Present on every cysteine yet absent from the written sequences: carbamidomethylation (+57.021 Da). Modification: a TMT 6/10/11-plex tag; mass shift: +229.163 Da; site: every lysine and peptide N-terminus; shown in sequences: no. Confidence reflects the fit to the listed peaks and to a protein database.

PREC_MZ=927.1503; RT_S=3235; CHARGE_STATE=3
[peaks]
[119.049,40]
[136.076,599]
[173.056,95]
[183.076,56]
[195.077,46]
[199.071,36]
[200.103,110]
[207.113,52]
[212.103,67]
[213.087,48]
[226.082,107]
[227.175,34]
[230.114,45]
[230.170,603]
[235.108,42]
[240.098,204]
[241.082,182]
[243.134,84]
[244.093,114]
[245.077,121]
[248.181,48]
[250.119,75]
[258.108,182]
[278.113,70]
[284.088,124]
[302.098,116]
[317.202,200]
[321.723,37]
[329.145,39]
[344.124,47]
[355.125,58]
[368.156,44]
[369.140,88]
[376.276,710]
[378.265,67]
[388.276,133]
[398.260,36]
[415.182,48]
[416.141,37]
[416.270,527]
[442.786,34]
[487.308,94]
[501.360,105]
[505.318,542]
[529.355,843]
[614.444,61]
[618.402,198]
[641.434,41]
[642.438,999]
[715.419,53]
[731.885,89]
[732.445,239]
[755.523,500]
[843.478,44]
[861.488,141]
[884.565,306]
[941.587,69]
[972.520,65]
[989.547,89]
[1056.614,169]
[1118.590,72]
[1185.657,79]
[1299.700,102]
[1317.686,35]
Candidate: SVILLEGDENYAQEQENLEK 99%
Share of listed intensity explained: 90% | Cleavages seen: 18 of 19 | Taxon: Plasmodium falciparum | Measured neutral mass: 2778.429 Da | Residues the ladder does not order: A12-Q13
Fragment annotation: 642.44 -> b4 | 529.36 -> b3 | 376.28 -> y1 | 230.17 -> intact tag | 136.08 -> imm. Y | 505.32 -> y2 | 416.27 -> b2 | 755.52 -> b5 | 884.57 -> b6 | 732.45 -> y4 | 240.10 -> QE-H2O internal | 317.20 -> b1 | 618.40 -> y3 | 258.11 -> QE internal | 1056.61 -> b8 | 861.49 -> y5 | 388.28 -> a2 | 284.09 -> EGD-H2O internal | 245.08 -> DE internal | 302.10 -> EGD internal | 244.09 -> EN internal | 200.10 -> AQ internal | 226.08 -> EN-H2O internal | 501.36 -> a3 | 1299.70 -> b10 | 173.06 -> GD internal | 487.31 -> y2-H2O | 989.55 -> y6 | 243.13 -> LE internal | 1185.66 -> b9 | 250.12 -> NY-CO internal | 1118.59 -> y7 | 278.11 -> NY internal | 941.59 -> b7 | 972.52 -> y6-NH3 | 614.44 -> a4 | 715.42 -> y4-NH3 | 207.11 -> YA-CO internal | 415.18 -> LEGD internal | 230.11 -> QE-CO internal | 843.48 -> y5-H2O | 235.11 -> YA internal | 329.15 -> AQE internal | 416.14 -> GDEN internal | 398.26 -> b2-H2O | 1317.69 -> y9 | 227.18 -> IL internal

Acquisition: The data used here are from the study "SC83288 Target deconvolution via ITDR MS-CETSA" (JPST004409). The sample was sourced from Plasmodium falciparum. Experimental condition: run type: fraction series; material: live cells; treatment: SC83288 dose series and vehicle (DMSO); thermal challenge temperature: 37 °C; TMT channels: 10-point SC83288 concentration range and DMSO; fraction: 8. Proteolysis: trypsin. The measurements used Q Exactive as the mass spectrometer and HCD for fragmentation.